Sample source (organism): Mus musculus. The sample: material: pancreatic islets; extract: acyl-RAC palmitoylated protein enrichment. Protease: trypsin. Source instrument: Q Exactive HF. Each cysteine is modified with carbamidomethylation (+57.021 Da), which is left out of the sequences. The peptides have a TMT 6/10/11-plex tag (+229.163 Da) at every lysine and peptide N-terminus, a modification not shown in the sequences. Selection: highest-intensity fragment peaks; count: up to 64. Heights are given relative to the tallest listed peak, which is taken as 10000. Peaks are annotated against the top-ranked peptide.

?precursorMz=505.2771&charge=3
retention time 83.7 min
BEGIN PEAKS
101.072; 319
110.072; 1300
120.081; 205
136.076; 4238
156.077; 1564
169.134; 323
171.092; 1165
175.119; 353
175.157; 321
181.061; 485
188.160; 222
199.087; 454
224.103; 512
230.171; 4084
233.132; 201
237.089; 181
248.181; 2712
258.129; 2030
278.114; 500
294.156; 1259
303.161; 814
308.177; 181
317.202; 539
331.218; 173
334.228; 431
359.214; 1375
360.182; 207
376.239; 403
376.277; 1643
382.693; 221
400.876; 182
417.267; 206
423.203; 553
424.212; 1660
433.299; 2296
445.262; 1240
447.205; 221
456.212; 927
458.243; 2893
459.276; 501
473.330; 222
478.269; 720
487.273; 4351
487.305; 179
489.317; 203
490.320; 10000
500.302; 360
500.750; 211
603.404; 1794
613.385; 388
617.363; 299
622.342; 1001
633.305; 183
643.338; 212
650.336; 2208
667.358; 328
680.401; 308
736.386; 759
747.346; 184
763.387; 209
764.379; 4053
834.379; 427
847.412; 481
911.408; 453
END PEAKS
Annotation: {"Q immonium": 101.07, "Y immonium": 136.08, "intact tag": 230.17, "int. YN": 278.11, "a1": 331.22, "b1": 359.21, "y1": 376.28, "y2": 433.30, "a2": 459.28, "b2": 487.27, "y3": 490.32, "y4": 603.40, "a3": 622.34, "b3-NH3": 633.31, "b3": 650.34, "a4": 736.39, "b4-NH3": 747.35, "b4": 764.38, "b5-CH4SO": 847.41, "b5": 911.41}
Peptide: EQYNM(ox)LGGK
Estimated confidence: very high, 99%
Mods: oxidation on M5
Calculated mass: 1512.8012 Da
Matched intensity: 59%
Cleavages seen: 8 of 8
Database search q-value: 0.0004
Source protein: Desmoglein-1 (DSG1, Q02413)
Neutral mass: 1512.809 Da